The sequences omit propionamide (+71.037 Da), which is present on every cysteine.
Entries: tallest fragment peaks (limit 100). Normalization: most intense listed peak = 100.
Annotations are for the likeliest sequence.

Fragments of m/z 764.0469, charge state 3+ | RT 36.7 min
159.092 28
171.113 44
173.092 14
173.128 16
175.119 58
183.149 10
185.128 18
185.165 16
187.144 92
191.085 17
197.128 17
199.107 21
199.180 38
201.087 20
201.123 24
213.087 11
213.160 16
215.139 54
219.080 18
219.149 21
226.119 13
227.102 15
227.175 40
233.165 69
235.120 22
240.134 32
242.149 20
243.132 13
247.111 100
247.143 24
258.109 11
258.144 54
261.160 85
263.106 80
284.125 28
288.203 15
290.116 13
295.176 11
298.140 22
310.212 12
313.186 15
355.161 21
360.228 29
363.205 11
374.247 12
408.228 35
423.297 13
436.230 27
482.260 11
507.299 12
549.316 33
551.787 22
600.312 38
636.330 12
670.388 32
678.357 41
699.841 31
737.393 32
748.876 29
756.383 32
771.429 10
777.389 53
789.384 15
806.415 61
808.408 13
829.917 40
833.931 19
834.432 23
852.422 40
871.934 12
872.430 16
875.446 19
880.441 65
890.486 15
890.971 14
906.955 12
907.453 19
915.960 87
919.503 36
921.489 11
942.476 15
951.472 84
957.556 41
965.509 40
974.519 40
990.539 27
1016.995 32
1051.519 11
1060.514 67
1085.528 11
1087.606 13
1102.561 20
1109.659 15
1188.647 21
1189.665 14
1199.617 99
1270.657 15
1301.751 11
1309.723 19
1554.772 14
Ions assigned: none made
Candidate sequences: unidentified
Observed mass: 2289.119 Da

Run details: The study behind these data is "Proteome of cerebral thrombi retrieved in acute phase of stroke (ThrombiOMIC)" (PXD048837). The sample originates from Homo sapiens. Sample details: material: cerebral thrombus; clinical group: acute ischemic stroke with large vessel occlusion; treatment: mechanical thrombectomy; extract: gel portion 130-40 kDa, in-gel tryptic digest. The proteins underwent trypsin digestion. The spectra come from Q Exactive, and fragmentation was by HCD.